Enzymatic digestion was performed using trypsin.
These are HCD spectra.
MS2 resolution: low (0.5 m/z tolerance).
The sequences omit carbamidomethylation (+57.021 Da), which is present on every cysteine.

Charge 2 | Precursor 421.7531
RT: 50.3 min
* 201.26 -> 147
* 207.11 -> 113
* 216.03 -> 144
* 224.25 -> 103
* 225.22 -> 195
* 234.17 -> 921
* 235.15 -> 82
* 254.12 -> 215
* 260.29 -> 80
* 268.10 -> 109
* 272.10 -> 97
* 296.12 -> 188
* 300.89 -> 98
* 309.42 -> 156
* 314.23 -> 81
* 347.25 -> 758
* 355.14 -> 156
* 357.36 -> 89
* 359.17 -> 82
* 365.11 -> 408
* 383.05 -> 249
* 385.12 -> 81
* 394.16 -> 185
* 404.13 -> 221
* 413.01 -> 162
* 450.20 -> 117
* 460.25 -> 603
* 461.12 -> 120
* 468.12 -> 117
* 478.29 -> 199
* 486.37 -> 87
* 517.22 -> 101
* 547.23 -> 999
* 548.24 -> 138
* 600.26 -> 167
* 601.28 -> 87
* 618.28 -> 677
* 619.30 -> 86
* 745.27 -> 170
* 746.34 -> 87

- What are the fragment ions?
  y5 = 547.23; y2 = 234.17; y3 = 347.25; y6 = 618.28; y4 = 460.25; b4-H2O = 365.11; b4 = 383.05; b5-H2O = 478.29; b2 = 225.22; b3 = 296.12; p-H2O++ = 413.01; y5 isotope = 548.24; y4 isotope = 461.12; b2-H2O = 207.11; a3 = 268.10; y6 isotope = 619.30

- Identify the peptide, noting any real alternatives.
  [Gln->pyro-Glu]-QLASLLSK, 99%

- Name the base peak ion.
  m/z: 547.23 | Ion: y5 | Description: the last 5 residues (SLLSK), charge 1+

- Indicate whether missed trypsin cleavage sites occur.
  No, none.